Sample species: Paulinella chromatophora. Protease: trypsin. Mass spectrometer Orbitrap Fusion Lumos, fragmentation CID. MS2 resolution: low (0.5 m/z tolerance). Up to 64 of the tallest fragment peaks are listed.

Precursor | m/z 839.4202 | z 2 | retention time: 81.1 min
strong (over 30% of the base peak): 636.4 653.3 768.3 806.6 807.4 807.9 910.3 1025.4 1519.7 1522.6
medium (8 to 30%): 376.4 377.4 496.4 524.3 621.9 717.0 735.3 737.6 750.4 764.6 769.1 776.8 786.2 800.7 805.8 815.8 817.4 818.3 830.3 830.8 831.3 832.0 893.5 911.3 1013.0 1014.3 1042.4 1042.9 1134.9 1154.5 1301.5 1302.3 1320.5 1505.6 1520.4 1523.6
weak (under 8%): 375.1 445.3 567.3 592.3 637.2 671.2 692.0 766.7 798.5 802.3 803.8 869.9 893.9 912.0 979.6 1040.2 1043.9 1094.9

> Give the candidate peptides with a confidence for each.
[TMT6plex]-FFEDC[Carbamidomethyl]NPYK[TMT6plex]
Reliability: 99%

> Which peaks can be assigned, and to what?
  768.3 b4
  910.3 y5
  636.4 y3
  1025.4 y6
  653.3 b3
  1042.4 b6
  769.1 b4 isotope
  376.4 y1
  911.3 y5 isotope
  524.3 b2
  830.3 precursor-H2O++
  893.5 y5-NH3
  1301.5 y8
  750.4 y4
  1154.5 y7
  496.4 a2
  637.2 y3 isotope

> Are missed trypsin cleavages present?
No missed cleavages.

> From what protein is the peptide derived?
Phycobilisome linker polypeptide (cpcC, B1X535), residues 85 to 93.

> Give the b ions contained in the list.
b2, b3, b4 and b6.